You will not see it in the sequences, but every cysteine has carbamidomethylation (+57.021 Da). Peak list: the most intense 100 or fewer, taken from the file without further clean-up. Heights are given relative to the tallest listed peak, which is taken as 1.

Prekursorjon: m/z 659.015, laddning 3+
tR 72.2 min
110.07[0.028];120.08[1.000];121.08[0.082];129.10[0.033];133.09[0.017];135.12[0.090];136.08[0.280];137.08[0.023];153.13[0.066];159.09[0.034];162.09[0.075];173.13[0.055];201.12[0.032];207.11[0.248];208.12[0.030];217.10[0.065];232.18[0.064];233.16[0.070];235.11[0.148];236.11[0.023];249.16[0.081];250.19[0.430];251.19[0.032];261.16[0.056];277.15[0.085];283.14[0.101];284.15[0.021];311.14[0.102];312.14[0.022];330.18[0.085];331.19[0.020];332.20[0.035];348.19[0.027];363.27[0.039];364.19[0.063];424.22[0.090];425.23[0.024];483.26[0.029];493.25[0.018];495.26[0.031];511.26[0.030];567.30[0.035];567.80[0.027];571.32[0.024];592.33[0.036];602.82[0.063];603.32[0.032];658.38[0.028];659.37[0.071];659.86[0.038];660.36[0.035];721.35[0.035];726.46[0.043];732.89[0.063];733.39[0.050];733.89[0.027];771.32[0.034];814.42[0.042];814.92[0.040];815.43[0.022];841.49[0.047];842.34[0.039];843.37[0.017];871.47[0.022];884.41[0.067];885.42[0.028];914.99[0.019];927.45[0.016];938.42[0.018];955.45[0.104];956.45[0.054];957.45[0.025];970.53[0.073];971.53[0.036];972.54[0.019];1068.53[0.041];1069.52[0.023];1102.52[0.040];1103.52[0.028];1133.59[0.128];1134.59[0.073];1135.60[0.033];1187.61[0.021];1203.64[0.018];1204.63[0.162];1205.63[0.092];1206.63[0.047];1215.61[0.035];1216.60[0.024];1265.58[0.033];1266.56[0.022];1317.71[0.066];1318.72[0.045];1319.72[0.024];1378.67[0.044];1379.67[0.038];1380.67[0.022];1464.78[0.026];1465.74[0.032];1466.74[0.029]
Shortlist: {"FSLYFLAYEDK[+6.0201]NDIPK[+6.0201]": "very strong, 99%"}
Calculated monoisotopic mass: 1974.0177 Da | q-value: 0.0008 | Measured neutral mass: 1974.023 Da | Stretches of unproven order: F1-S2, E9-D10, K11-D13
Assigned peaks:
ion	m/z
imm F	120.08
imm F isotope	121.08
y(1)-H2O	135.12
imm Y	136.08
imm Y isotope	137.08
y(1)	153.13
internal-SL-CO	173.13
internal-SL	201.12
a(2)	207.11
a(2) isotope	208.12
b(2)-H2O	217.10
y(2)-H2O	232.18
internal-FL-CO	233.16
b(2)	235.11
b(2) isotope	236.11
internal-LY-CO	249.16
y(2)	250.19
y(2) isotope	251.19
internal-FL	261.16
internal-LY	277.15
internal-YF-CO	283.14
internal-YF-CO isotope	284.15
internal-YF	311.14
internal-YF isotope	312.14
b(3)-H2O	330.18
b(3)-H2O isotope	331.19
internal-FLA	332.20
b(3)	348.19
y(3)	363.27
internal-SLY	364.19
internal-LYF	424.22
internal-LYF isotope	425.23
a(4)	483.26
b(4)-H2O	493.25
internal-YFLA	495.26
b(4)	511.26
y(9) 2+	567.30
y(10) 2+	602.82
y(10) 2+ isotope	603.32
y(6)	726.46
y(12) 2+	732.89
y(12) 2+ isotope	733.39
y(12) 2+ 2nd isotope	733.89
y(13) 2+	814.42
y(13) 2+ isotope	814.92
y(13) 2+ 2nd isotope	815.43
y(8)	970.53
y(8) isotope	971.53
y(8) 2nd isotope	972.54
y(9)	1133.59
y(9) isotope	1134.59
y(9) 2nd isotope	1135.60
y(10)-NH3	1187.61
y(10)	1204.63
y(10) isotope	1205.63
y(10) 2nd isotope	1206.63
y(11)	1317.71
y(11) isotope	1318.72
y(11) 2nd isotope	1319.72
y(12)	1464.78

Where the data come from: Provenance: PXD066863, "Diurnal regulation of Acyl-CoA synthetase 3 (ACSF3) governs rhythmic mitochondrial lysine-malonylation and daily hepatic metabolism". Organism(s): Mus musculus. The study asks how the mitochondrial enzyme ACSF3 drives daily rhythms of protein lysine malonylation and hepatic metabolism. Livers from control shRNA and Acsf3 knockdown mice were collected around the clock, spiked with a common heavy SILAC liver reference, and malonylated peptides were enriched and quantified. Experimental condition: material: liver; genotype: Acsf3 knockdown (sh-Acsf3); time: 21 hour; extract: anti-malonyl-lysine antibody enrichment; spike-in: heavy SILAC liver reference mix. For digestion, trypsin was used. Spectra were acquired by HCD fragmentation; the instrument was Orbitrap Exploris 480.